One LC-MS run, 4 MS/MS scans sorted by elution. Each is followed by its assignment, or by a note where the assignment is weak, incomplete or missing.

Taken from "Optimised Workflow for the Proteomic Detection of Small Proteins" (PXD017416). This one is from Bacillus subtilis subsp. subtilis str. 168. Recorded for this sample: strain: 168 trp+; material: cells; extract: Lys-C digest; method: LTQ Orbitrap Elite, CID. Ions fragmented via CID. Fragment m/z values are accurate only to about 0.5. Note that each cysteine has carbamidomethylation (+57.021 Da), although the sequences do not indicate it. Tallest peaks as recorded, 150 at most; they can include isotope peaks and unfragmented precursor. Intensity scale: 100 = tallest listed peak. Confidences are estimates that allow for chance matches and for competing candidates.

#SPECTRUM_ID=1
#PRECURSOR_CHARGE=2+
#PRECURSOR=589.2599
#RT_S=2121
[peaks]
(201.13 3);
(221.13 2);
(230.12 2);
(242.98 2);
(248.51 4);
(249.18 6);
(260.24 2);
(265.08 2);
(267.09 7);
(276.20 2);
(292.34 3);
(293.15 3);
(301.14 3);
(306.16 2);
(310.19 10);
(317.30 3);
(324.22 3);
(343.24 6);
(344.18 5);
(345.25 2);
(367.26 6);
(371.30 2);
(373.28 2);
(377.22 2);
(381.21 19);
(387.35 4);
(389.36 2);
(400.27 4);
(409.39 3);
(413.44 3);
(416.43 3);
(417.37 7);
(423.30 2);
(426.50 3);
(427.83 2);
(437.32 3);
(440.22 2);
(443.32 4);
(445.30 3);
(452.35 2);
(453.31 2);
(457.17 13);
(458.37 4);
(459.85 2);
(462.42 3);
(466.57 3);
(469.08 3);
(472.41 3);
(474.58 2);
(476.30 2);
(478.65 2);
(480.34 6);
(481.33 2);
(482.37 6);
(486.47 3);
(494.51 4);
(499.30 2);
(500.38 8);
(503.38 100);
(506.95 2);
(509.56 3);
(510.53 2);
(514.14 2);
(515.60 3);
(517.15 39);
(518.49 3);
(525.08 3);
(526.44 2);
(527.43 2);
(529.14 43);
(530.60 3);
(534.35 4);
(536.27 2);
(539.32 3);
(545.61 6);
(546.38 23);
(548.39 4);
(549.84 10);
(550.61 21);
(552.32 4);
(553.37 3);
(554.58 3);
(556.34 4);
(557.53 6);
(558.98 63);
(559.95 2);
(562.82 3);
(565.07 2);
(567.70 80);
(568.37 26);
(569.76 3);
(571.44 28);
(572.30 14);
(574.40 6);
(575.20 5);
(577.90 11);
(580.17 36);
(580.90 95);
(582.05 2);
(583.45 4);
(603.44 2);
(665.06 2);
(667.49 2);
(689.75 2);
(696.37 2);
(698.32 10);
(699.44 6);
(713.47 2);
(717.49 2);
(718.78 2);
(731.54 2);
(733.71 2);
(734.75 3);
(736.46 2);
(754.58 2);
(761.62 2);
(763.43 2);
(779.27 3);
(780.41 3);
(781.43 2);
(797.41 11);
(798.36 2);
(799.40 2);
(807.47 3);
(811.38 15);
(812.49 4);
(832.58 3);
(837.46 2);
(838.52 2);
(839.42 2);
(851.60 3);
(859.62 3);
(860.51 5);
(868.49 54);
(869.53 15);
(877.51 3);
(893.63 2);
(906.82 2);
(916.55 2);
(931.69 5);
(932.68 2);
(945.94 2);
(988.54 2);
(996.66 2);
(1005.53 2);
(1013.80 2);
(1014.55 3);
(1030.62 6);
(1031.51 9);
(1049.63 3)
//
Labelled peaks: [(381.21, "y3"), (698.32, "y6"), (811.38, "y7"), (868.49, "y8"), (503.38, "y9++"), (367.26, "b3"), (480.34, "b4"), (797.41, "b7"), (1031.51, "b9"), (988.54, "y9-NH3"), (310.19, "b2 or y2"), (580.17, "parent-H2O++"), (481.33, "b4 iso1"), (699.44, "y6 iso1"), (798.36, "b7 iso1"), (812.49, "y7 iso1"), (869.53, "y8 iso1")]
Possible peptides: {"[+43.0058]-EHGLDSDAYK": "tentative"}

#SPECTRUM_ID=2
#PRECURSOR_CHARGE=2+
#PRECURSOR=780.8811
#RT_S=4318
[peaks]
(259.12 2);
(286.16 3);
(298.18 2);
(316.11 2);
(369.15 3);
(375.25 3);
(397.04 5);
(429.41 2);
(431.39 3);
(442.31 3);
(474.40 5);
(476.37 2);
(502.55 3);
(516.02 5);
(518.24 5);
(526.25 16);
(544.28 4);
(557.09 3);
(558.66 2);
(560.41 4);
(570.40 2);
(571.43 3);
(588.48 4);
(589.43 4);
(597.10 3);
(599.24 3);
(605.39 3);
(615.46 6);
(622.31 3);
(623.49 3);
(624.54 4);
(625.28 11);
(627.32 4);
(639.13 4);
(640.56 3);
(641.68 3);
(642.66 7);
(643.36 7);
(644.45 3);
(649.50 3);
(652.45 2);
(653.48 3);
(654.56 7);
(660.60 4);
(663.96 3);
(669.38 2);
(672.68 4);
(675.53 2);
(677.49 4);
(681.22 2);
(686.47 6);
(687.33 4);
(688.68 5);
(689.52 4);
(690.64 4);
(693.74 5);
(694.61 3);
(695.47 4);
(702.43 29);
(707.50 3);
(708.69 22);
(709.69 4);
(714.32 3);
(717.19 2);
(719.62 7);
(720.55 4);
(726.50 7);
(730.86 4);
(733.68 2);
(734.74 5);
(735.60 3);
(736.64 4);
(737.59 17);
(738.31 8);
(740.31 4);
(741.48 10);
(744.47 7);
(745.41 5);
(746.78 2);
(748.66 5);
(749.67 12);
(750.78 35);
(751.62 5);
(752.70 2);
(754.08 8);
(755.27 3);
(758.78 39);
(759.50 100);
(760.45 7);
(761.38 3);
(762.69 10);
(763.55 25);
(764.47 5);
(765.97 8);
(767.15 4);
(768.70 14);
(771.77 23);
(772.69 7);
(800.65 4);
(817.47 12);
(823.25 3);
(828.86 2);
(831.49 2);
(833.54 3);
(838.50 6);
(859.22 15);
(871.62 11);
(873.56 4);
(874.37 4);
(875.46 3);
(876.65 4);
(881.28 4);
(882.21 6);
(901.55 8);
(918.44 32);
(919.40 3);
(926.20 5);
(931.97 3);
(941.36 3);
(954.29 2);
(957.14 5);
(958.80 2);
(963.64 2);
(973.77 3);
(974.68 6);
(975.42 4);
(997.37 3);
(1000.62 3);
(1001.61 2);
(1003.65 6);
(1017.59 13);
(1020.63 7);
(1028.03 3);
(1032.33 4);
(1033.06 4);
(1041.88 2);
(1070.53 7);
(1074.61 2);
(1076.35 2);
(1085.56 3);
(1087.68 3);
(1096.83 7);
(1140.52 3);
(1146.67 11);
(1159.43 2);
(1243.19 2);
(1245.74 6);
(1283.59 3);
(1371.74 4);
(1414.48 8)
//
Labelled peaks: none
Possible peptides: none found

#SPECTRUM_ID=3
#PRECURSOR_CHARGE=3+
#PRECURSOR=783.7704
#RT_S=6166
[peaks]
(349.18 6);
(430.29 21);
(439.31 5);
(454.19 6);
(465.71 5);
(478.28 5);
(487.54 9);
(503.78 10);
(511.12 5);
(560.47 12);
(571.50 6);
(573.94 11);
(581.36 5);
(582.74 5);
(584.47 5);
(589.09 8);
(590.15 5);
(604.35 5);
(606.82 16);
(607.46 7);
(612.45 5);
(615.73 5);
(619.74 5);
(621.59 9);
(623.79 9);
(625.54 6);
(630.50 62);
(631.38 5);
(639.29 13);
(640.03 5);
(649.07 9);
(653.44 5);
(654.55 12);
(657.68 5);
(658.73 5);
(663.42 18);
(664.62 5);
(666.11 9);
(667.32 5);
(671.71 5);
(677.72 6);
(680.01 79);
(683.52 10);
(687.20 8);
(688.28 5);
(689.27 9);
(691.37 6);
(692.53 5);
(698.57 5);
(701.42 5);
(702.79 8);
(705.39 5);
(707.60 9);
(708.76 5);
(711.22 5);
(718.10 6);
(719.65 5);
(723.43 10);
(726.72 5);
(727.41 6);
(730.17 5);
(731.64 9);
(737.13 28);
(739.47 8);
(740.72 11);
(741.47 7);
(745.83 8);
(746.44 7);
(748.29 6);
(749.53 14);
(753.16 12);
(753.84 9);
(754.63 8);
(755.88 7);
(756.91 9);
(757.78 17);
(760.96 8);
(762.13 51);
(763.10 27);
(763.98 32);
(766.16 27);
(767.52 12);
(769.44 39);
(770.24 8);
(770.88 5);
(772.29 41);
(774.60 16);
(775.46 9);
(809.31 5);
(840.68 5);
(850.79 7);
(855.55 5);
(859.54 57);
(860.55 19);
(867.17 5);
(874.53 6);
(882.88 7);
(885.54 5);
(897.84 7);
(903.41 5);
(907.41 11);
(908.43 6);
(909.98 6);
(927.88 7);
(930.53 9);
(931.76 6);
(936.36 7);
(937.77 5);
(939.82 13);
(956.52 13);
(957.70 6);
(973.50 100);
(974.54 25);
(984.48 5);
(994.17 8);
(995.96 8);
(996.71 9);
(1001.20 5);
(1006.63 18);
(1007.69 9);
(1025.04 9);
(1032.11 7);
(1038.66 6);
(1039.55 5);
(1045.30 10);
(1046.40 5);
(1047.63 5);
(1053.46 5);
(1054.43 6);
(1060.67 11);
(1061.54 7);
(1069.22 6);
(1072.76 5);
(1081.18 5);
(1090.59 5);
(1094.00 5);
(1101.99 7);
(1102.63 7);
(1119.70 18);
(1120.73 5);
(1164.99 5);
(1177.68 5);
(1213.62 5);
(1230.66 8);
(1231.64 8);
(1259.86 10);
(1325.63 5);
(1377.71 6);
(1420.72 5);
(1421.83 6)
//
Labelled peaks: [(349.18, "y3"), (478.28, "y4"), (859.54, "y7"), (430.29, "y7++"), (973.50, "y8"), (487.54, "y8++"), (1230.66, "y11"), (907.41, "b9"), (1006.63, "b10"), (503.78, "b10++"), (1119.70, "b11"), (560.47, "b11++"), (639.29, "b13++"), (956.52, "y8-NH3"), (606.82, "y11-H2O++"), (663.42, "y12-H2O++"), (630.50, "b13-H2O++"), (680.01, "b14-H2O++"), (737.13, "b15-H2O++"), (860.55, "y7 iso1"), (908.43, "b9 iso1"), (957.70, "y8-NH3 iso1"), (974.54, "y8 iso1"), (1007.69, "b10 iso1"), (1120.73, "b11 iso1")]
Possible peptides: {"IVAVSHVSNVLGTVNPIK[+43.0058]EMAK": "fairly confident"}
Modified residues: carbamylation on K18; Elemental formula: C103H177N29O31S; Calculated monoisotopic mass: 2348.2886 Da

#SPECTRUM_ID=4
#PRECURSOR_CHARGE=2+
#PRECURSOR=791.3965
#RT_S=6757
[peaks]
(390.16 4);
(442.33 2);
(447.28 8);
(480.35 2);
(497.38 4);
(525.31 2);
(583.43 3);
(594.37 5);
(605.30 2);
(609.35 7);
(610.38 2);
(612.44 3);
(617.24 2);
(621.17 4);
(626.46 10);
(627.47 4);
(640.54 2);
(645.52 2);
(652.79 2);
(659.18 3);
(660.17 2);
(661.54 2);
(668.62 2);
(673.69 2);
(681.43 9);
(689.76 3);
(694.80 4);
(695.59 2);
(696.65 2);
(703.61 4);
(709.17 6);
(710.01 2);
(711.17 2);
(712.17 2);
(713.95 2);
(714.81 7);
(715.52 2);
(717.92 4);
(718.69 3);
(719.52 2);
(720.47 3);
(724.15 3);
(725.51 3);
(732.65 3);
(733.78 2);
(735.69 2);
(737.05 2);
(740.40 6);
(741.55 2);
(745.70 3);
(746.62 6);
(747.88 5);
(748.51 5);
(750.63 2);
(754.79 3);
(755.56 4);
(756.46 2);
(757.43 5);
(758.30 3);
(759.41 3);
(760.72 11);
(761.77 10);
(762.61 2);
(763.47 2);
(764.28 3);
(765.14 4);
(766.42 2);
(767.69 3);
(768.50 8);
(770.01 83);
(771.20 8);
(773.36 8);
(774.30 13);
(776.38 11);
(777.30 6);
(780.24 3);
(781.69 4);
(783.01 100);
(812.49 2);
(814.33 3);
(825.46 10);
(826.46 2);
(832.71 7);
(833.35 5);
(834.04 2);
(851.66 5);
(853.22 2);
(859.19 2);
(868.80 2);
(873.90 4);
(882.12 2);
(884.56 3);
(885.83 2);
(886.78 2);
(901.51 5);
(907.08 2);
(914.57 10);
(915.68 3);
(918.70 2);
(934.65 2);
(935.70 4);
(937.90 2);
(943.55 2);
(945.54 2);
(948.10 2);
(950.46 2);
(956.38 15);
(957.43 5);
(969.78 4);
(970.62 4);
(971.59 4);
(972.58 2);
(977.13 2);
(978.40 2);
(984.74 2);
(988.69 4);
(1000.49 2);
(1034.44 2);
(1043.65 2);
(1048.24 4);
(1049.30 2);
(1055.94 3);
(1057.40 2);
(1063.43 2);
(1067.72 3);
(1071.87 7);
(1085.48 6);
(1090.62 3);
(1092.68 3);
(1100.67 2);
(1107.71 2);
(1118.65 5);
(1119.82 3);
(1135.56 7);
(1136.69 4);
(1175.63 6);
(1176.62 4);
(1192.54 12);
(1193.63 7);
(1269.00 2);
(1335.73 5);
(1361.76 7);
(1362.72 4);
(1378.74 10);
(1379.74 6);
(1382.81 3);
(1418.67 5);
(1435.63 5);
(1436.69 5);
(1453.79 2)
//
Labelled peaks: [(447.28, "y4"), (594.37, "y5"), (681.43, "y6"), (768.50, "y7"), (825.46, "y8"), (956.38, "y9"), (1085.48, "y10"), (1382.81, "y13"), (497.38, "b4"), (626.46, "b5"), (757.43, "b6"), (901.51, "b8"), (1135.56, "b10"), (1192.54, "b11"), (1378.74, "b12"), (480.35, "b4-NH3"), (609.35, "b5-NH3"), (740.40, "b6-NH3"), (884.56, "b8-NH3"), (971.59, "b9-NH3"), (1118.65, "b10-NH3"), (1175.63, "b11-NH3"), (1361.76, "b12-NH3"), (1418.67, "b13-NH3"), (610.38, "b5-NH3 iso1"), (627.47, "b5 iso1"), (741.55, "b6-NH3 iso1"), (758.30, "b6 iso1"), (826.46, "y8 iso1"), (957.43, "y9 iso1"), (972.58, "b9-NH3 iso1"), (1119.82, "b10-NH3 iso1"), (1136.69, "b10 iso1"), (1176.62, "b11-NH3 iso1"), (1193.63, "b11 iso1"), (1362.72, "b12-NH3 iso1"), (1379.74, "b12 iso1")]
Possible peptides: {"[+43.0058]-RLAIEMGSSFGWGK": "leaning"}